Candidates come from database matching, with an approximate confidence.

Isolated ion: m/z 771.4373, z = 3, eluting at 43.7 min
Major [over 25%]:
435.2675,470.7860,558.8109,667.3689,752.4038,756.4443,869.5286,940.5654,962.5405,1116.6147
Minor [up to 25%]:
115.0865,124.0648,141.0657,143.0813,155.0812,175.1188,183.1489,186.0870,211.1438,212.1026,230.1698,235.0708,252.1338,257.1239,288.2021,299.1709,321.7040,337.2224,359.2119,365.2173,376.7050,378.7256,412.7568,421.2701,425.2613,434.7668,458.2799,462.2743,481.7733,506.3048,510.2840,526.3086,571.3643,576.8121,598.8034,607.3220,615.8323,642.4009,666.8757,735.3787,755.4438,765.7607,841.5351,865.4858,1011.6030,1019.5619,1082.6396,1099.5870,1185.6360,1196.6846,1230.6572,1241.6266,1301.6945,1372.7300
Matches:
* (+229.16)-EVLANLAAANPGPLPETHLR (0.99)
Modified residues: a TMT 6/10/11-plex tag on the N-terminus; Theoretical neutral mass: 2311.2851 Da; Precursor error: +2.1 ppm; Intensity explained: 67%; Cleavages seen: 18 of 19; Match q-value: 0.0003; Order not fixed by the main ion series: P15-E16
What each peak is: 756.4443: b(5), 1116.6147: y(10), 752.4038: y(6), 558.8109: y(10)++, 962.5405: y(8), 869.5286: b(6), 940.5654: b(7), 1019.5619: y(9), 642.4009: b(4), 1011.6030: b(8), 571.3643: b(3), 376.7050: y(6)++, 1082.6396: b(9), 1196.6846: b(10), 183.1489: internal-PL-CO, 155.0812: internal-PG, 186.0870: internal-AN, 1230.6572: y(11), 526.3086: y(4), 365.2173: internal-PGPL, 458.2799: b(2), 143.0813: internal-AA, 510.2840: y(9)++, 481.7733: y(8)++, 212.1026: internal-NP, 252.1338: internal-PGP, 175.1188: y(1), 765.7607: precursor-NH3+++, 211.1438: internal-PL, 257.1239: internal-AAN, 1301.6945: y(12), 359.2119: b(1), 425.2613: y(3), 288.2021: y(2), 230.1698: tag ion, 1372.7300: y(13), 615.8323: y(11)++, 865.4858: y(7), 299.1709: internal-LAN, 115.0865: internal-AA-CO, 841.5351: a(6), 735.3787: y(6)-NH3, 607.3220: y(11)-NH3++, 1099.5870: y(10)-NH3

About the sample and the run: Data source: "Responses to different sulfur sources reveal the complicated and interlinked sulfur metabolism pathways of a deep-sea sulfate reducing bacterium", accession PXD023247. Origin (species): Oceanidesulfovibrio marinus. Recorded for this sample: run type: fraction series; strain: CS1; material: cells. Cleaved with trypsin. The measurements used Q Exactive Plus as the mass spectrometer and HCD for fragmentation.